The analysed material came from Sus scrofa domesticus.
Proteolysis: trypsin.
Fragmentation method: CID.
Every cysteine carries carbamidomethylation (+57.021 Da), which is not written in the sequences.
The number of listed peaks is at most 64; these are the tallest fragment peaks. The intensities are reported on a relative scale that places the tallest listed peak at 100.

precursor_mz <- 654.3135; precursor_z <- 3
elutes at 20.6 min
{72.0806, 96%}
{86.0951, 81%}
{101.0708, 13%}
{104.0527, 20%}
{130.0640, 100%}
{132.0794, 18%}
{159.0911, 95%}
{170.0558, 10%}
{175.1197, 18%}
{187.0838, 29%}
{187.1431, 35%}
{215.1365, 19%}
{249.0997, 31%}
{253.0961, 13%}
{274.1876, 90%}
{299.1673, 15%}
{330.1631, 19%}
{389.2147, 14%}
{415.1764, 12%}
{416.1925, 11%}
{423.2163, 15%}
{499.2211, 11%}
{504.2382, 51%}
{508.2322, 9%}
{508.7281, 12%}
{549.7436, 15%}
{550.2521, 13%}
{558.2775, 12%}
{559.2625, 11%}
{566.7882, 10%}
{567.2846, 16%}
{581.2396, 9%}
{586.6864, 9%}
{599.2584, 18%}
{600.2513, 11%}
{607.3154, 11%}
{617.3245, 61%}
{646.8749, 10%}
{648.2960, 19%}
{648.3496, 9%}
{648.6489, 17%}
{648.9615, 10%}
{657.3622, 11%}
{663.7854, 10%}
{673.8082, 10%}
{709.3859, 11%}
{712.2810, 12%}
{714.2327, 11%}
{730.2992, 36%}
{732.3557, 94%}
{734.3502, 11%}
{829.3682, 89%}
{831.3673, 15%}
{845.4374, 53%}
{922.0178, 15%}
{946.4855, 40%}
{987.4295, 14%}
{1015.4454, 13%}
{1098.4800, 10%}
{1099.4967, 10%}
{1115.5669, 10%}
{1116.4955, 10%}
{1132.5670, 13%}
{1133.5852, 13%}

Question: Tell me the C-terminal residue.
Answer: R = arginine.

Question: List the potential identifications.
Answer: EHFGGAMVWTLDLDDVR
Probability correct: 0.99
Other possibilities: nothing close

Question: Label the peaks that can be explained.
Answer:
  72.0806 V immonium
  86.0951 L/I immonium
  104.0527 M immonium
  159.0911 W immonium
  175.1197 y1
  249.0997 b2-H2O
  274.1876 y2
  389.2147 y3
  499.2211 b9-H2O++
  504.2382 y4
  508.2322 b9++
  549.7436 b10-H2O++
  558.2775 y9-NH3++
  566.7882 y9++
  599.2584 b6
  607.3154 y10-H2O++
  617.3245 y5
  730.2992 b7
  732.3557 y6
  829.3682 b8
  845.4374 y7
  946.4855 y8
  1015.4454 b9
  1098.4800 b10-H2O
  1116.4955 b10
  1132.5670 y9

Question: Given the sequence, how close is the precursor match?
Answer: Using the theoretical m/z of 654.3122, one obtains an error of +1.9 ppm.

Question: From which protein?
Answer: Oviduct-specific glycoprotein (OVGP1, Q28990), residues 347 to 363 (not unique: other genes encoding it, 3).

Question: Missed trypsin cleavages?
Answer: No.